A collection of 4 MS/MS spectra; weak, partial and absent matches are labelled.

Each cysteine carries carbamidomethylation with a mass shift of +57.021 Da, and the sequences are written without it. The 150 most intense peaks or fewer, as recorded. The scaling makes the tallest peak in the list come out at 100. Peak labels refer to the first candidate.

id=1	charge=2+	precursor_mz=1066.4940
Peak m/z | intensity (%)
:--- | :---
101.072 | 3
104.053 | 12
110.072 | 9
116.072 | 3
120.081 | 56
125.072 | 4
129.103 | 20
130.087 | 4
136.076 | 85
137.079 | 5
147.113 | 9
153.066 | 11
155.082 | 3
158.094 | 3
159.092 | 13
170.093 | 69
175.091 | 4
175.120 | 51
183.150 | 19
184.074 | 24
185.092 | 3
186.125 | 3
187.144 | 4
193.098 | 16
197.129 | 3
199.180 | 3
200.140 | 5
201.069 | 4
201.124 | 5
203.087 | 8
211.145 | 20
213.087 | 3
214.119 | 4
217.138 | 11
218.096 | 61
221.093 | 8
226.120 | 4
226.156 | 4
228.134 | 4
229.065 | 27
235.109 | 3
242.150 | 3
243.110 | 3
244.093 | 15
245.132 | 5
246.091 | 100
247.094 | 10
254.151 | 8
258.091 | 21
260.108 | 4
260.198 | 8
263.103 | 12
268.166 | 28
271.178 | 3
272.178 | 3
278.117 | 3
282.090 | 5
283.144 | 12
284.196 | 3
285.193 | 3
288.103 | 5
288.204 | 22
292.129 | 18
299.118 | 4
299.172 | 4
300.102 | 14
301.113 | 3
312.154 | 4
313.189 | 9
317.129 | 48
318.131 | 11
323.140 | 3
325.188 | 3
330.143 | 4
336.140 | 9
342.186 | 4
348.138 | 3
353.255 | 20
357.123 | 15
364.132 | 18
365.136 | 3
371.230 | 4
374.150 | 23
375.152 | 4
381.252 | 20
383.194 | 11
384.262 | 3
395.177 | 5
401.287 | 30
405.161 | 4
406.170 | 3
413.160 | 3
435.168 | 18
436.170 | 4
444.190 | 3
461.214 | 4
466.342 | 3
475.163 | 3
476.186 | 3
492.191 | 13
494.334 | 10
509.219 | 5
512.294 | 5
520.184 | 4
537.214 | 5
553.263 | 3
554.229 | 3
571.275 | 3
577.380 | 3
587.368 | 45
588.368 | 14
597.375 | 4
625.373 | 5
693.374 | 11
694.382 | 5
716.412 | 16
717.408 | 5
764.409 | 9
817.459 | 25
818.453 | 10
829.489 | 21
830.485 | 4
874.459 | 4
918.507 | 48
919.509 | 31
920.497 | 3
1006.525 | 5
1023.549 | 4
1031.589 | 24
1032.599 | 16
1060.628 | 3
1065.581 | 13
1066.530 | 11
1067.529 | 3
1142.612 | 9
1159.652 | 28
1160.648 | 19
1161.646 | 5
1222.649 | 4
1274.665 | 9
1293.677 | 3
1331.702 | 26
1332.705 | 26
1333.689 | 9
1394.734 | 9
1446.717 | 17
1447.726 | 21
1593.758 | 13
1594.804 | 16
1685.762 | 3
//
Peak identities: 101.07: imm(Q), 104.05: imm(M), 120.08: imm(F), 136.08: imm(Y), 137.08: imm(Y) M+1, 158.09: y1-NH3, 159.09: imm(W), 175.09: internal MA-CO, 175.12: y1, 193.10: internal GY-CO, 203.09: internal MA, 218.10: a2, 221.09: internal GY, 229.07: b2-NH3, 235.11: internal FD-CO, 242.15: internal QL, 244.09: internal DQ, 246.09: b2, 247.09: b2 M+1, 260.11: internal MAG, 263.10: internal FD, 271.18: y2-NH3, 288.20: y2, 292.13: internal AGY, 299.12: b3-H2O, 300.10: b3-NH3, 301.11: internal GDQ, 317.13: b3, 318.13: b3 M+1, 357.12: b4-NH3, 374.15: b4, 375.15: b4 M+1, 384.26: y3-NH3, 401.29: y3, 509.22: a5, 520.18: b5-NH3, 537.21: b5, 587.37: y4, 588.37: y4 M+1, 716.41: y5, 817.46: y6, 918.51: y7, 919.51: y7 M+1, 1031.59: y8, 1032.60: y8 M+1, 1159.65: y9, 1160.65: y9 M+1, 1161.65: y9 M+2, 1274.67: y10, 1331.70: y11, 1332.71: y11 M+1, 1446.72: y12, 1447.73: y12 M+1
Call: NMAGYFDGDQLTTEWLLR with an M+2 precursor (confident, 99%)
Source protein: Probable Xaa-Pro aminopeptidase P (ampp, Q7RYL6) | Residues whose order the peaks leave open: N1-M2

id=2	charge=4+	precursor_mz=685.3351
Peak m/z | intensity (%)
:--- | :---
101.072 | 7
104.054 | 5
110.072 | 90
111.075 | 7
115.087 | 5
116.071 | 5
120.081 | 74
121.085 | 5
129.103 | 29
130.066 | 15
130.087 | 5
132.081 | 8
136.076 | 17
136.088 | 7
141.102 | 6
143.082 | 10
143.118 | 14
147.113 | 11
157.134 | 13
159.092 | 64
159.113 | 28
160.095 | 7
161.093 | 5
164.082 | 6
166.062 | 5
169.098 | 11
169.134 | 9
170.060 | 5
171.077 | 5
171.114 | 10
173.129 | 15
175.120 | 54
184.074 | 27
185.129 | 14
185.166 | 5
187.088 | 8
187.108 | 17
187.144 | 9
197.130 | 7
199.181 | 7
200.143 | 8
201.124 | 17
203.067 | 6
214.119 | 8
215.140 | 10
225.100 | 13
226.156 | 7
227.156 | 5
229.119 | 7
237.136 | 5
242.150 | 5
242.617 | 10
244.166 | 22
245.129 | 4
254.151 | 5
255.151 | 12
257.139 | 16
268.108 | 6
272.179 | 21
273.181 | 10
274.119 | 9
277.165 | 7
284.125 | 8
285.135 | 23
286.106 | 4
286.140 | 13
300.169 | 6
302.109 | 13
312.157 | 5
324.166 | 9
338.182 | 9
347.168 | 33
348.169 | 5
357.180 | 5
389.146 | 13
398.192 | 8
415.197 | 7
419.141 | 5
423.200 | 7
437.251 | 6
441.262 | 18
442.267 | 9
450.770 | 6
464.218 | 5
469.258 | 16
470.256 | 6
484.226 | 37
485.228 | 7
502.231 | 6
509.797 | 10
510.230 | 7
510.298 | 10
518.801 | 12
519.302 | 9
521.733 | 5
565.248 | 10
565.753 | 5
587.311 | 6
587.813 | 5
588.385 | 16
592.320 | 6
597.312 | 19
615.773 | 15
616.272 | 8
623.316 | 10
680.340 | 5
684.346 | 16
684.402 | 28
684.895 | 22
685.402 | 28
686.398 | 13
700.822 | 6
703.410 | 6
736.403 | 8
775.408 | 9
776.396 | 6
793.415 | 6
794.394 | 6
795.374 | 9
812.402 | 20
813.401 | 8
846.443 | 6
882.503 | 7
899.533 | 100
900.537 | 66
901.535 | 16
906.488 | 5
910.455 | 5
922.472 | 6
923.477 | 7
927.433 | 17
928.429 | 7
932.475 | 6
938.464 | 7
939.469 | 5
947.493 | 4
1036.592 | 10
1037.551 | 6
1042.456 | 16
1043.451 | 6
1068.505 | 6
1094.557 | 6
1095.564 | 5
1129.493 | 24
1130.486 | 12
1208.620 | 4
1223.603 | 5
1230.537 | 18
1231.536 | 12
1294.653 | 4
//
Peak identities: 101.07: imm(Q), 110.07: imm(H), 111.08: imm(H) M+1, 159.09: imm(W), 159.11: a2, 160.10: imm(W) M+1, 169.10: b2-H2O, 175.12: y1, 187.11: b2, 242.62: y4++, 284.13: b3-H2O, 286.14: internal VAD, 324.17: internal SHV, 338.18: internal LSH, 347.17: y3, 348.17: y3 M+1, 357.18: internal ADLG, 389.15: internal SDW, 398.19: y7-NH3++, 415.20: internal DWL, 419.14: internal TSDD, 423.20: internal HVAD, 437.25: internal LSHV, 464.22: y8++, 484.23: y4, 485.23: y4 M+1, 502.23: internal SDWL, 521.73: y9++, 565.25: y10++, 565.75: y10++ M+1, 597.31: y5, 615.77: y11++, 616.27: y11++ M+1, 680.34: precursor-H2O++++, 700.82: y13++, 794.39: y7-H2O, 795.37: y7-NH3, 812.40: y7, 813.40: y7 M+1, 927.43: y8, 928.43: y8 M+1, 938.46: b8, 939.47: b8 M+1, 1037.55: b9, 1042.46: y9, 1043.45: y9 M+1, 1129.49: y10, 1223.60: b11, 1230.54: y11, 1231.54: y11 M+1
Call: VSDWLLSHVADLGLTSDDQSLHGDR with an M+2 precursor (confident, 99%)
Source protein: Uncharacterized protein (NCU03830, Q7S7R3) | Residues whose order the peaks leave open: V1-S2, D3-H8, A10-D11, G13-L14, Q19-S20, G23-D24

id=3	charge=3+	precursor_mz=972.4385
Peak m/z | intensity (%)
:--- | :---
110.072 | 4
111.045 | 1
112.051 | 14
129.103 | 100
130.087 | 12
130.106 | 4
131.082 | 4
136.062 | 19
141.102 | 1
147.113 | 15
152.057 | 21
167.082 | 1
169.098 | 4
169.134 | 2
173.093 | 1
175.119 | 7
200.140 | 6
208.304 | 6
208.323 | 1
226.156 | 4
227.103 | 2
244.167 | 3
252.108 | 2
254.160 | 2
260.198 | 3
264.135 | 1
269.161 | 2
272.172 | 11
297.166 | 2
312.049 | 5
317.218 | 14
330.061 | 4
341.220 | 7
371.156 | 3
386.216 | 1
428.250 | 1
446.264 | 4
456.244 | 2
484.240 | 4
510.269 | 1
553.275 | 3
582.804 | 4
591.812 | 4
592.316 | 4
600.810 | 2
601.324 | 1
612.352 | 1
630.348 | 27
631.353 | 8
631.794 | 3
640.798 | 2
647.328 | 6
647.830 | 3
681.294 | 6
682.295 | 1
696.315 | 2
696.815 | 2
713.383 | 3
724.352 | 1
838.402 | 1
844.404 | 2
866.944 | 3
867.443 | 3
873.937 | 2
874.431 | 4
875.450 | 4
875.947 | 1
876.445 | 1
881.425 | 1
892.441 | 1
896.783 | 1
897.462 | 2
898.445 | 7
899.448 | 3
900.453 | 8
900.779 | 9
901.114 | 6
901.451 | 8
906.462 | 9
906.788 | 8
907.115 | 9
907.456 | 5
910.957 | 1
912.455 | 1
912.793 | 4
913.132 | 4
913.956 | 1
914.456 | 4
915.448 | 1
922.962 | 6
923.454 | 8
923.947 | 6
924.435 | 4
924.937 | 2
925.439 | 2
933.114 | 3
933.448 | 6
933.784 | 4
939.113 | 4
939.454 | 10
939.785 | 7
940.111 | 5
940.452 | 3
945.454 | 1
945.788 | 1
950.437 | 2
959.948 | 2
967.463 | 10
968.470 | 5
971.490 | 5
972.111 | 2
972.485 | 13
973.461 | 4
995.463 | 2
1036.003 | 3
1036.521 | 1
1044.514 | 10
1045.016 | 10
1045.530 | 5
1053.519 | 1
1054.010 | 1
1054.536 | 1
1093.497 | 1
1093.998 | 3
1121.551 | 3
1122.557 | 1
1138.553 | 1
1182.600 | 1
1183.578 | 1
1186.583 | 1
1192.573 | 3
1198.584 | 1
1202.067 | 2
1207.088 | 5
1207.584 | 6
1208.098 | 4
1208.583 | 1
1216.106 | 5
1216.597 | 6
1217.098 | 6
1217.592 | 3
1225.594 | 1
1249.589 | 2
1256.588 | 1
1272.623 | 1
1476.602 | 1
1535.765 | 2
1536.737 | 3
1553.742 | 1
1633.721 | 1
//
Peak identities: 129.10: y1-H2O, 130.09: y1-NH3, 130.11: y1-H2O M+1, 131.08: a2, 147.11: y1, 260.20: y2, 269.16: b3-H2O, 317.22: y3, 371.16: internal PSEG, 428.25: y4-H2O, 446.26: y4, 484.24: b10-H3PO4++, 553.28: b6-NH3, 591.81: y11-H3PO4++, 592.32: y11-H3PO4++ M+1, 630.35: y6, 631.35: y6 M+1, 631.79: y11-H2O++, 640.80: y11++, 713.38: y7-H3PO4, 881.43: b9-NH3, 897.46: y9-H3PO4, 898.45: b9, 899.45: b9 M+1, 900.45: b9 M+2, 901.45: b9 M+3, 910.96: b18-H3PO4++, 939.11: precursor-H3PO4+++, 939.45: precursor-H3PO4+++ M+1, 939.79: precursor-H3PO4+++ M+2, 940.11: precursor-H3PO4+++ M+3, 959.95: b18++, 967.46: b10-H3PO4, 968.47: b10-H3PO4 M+1, 995.46: y9, 1093.50: b21-H3PO4++, 1094.00: b21-H3PO4++ M+1, 1182.60: y11-H3PO4, 1535.77: b16-H3PO4, 1633.72: b16
Call: SAKPEGGRDS[Phospho]PALTADERPST[Phospho]PSEGLK with an M+2 precursor (leaning, 70%) / SAKPEGGRDS[Phospho]PALTADERPS[Phospho]TPSEGLK with an M+2 precursor (doubtful, 5%) / SAKPEGGRDSPALT[Phospho]ADERPST[Phospho]PSEGLK with an M+2 precursor (doubtful, 5%)
Source protein: Endosomal peripheral membrane protein (NCU05634, Q7S5S4)

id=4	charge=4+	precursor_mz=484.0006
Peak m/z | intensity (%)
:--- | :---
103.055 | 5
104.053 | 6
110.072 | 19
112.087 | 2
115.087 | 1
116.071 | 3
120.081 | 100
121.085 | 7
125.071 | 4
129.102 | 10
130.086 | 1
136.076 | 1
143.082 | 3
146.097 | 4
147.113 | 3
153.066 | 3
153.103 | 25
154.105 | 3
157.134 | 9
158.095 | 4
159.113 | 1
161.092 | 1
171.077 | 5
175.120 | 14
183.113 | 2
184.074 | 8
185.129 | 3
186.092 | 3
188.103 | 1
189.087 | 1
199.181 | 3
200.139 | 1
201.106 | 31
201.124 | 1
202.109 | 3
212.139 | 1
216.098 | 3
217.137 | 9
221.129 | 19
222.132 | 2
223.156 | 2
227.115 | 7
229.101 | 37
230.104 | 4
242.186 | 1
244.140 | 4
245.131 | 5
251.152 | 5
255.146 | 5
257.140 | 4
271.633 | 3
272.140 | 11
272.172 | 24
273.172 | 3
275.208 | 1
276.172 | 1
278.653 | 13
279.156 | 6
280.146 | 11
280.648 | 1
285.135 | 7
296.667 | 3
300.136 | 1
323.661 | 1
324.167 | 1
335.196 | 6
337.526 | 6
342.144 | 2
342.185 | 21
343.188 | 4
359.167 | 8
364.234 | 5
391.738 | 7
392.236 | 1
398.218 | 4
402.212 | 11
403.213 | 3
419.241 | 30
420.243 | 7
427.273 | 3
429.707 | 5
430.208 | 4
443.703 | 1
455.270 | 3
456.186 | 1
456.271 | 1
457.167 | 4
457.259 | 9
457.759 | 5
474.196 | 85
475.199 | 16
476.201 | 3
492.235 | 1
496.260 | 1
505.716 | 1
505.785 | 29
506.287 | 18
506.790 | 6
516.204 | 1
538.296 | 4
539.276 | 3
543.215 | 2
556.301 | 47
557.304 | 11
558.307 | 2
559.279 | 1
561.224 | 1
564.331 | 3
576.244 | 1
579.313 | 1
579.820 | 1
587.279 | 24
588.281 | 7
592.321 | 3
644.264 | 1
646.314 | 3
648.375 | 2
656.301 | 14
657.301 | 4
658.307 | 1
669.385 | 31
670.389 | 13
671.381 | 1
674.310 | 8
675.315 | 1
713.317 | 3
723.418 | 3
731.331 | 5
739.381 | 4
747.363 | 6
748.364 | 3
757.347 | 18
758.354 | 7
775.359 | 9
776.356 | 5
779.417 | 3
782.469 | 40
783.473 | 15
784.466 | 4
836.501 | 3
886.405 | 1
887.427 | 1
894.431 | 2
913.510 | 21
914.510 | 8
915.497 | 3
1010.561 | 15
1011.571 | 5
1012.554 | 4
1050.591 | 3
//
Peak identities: 104.05: imm(M), 110.07: imm(H), 112.09: imm(R-NH3), 120.08: imm(F), 121.09: imm(F) M+1, 158.10: y1-NH3, 161.09: internal ST-CO, 171.08: internal ST-H2O, 175.12: y1, 183.11: internal LS-H2O, 189.09: internal ST, 201.11: internal PM-CO, 201.12: internal LS, 202.11: internal PM-CO M+1, 223.16: internal LH-CO, 227.12: b2-NH3, 229.10: internal PM, 230.10: internal PM M+1, 244.14: b2, 245.13: internal FP, 251.15: internal LH, 255.15: y2-NH3, 272.17: y2, 278.65: y4++, 279.16: y4++ M+1, 285.14: b5-H2O++, 335.20: y5++, 337.53: y8+++, 342.14: b3-NH3, 342.19: internal PML, 343.19: internal PML M+1, 359.17: b3, 364.23: internal LLH, 391.74: y6++, 392.24: y6++ M+1, 398.22: internal LHF, 402.21: y3-NH3, 403.21: y3-NH3 M+1, 419.24: y3, 420.24: y3 M+1, 455.27: internal PMLL, 456.19: b4-H2O, 456.27: internal PMLL M+1, 457.17: b4-NH3, 457.26: y7++, 457.76: y7++ M+1, 474.20: b4, 475.20: b4 M+1, 476.20: b4 M+2, 505.79: y8++, 506.29: y8++ M+1, 506.79: y8++ M+2, 539.28: y4-NH3, 556.30: y4, 557.30: y4 M+1, 558.31: y4 M+2, 587.28: b5, 588.28: b5 M+1, 646.31: a6, 656.30: b6-H2O, 657.30: b6-H2O M+1, 658.31: b6-H2O M+2, 669.39: y5, 670.39: y5 M+1, 674.31: b6, 675.32: b6 M+1, 747.36: a7, 748.36: a7 M+1, 757.35: b7-H2O, 758.35: b7-H2O M+1, 775.36: b7, 776.36: b7 M+1, 782.47: y6, 783.47: y6 M+1, 913.51: y7, 914.51: y7 M+1, 1010.56: y8, 1011.57: y8 M+1
Call: SRDDLSTFPMLLHFPR with an M+1 precursor (confident, 99%)
Source protein: Pyridoxal reductase (mig-9, Q7S2K8) | Residues whose order the peaks leave open: S1-R2

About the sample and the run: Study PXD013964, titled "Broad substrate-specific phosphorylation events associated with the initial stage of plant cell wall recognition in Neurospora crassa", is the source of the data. organism=Neurospora crassa. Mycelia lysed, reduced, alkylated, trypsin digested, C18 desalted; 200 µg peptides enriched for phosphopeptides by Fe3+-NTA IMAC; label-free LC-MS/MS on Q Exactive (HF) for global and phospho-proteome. Enzyme used for proteolysis: trypsin.